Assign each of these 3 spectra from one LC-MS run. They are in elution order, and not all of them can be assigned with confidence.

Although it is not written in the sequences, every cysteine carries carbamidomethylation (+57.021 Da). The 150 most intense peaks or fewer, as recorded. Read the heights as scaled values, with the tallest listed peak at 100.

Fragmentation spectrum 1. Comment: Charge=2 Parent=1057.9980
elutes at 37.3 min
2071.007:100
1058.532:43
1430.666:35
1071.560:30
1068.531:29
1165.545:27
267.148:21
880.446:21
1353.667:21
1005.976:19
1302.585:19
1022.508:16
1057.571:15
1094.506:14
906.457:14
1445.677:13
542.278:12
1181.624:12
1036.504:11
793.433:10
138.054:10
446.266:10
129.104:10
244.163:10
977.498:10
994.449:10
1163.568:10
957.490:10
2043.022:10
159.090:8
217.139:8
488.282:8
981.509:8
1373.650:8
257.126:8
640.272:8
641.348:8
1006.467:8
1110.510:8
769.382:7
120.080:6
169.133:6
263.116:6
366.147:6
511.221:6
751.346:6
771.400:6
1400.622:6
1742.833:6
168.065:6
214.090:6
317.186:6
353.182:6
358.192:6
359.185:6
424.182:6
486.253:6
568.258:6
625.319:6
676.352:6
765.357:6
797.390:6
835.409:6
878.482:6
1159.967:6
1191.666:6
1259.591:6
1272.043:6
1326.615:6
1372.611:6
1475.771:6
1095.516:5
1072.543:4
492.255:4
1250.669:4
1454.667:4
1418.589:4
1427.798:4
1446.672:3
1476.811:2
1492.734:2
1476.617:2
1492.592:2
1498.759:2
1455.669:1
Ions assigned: nothing assigned
Assignment: no reliable match

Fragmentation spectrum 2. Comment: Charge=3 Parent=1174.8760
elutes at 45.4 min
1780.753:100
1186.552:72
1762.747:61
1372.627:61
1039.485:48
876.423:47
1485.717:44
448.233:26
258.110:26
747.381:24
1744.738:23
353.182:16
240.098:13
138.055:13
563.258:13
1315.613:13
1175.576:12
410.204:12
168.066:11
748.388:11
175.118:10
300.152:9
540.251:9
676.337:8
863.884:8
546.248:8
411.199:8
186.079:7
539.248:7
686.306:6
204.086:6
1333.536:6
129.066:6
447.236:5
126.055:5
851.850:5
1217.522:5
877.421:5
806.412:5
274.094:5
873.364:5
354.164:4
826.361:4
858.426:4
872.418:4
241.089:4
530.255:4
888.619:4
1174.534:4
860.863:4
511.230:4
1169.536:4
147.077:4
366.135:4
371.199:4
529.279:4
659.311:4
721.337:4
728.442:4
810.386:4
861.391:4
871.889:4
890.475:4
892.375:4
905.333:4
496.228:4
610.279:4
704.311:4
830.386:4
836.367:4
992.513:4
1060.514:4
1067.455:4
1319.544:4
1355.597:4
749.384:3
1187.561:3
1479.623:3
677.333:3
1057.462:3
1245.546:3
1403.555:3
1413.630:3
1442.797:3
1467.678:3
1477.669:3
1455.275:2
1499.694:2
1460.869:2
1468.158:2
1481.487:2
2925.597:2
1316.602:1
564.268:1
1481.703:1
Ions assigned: nothing assigned
Assignment: unassigned

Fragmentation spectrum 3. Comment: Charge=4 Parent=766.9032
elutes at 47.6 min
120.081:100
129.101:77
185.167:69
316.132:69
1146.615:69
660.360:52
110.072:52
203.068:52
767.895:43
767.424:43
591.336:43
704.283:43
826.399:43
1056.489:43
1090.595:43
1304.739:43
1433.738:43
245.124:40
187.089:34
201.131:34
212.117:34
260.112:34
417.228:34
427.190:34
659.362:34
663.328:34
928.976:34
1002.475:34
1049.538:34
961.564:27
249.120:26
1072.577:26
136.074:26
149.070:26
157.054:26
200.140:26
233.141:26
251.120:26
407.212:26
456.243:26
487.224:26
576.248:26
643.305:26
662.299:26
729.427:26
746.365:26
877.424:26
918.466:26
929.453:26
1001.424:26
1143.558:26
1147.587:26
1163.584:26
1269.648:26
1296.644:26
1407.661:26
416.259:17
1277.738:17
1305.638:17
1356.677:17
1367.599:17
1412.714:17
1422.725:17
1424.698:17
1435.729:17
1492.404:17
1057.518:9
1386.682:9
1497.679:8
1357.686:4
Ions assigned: nothing assigned
Assignment: unassigned

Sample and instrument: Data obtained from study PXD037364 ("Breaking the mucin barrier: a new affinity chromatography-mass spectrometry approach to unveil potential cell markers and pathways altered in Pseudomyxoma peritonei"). Species in the dataset: Homo sapiens and Trypanosoma cruzi cruzi. The proteins were cleaved with trypsin. MS instrument: TripleTOF 6600.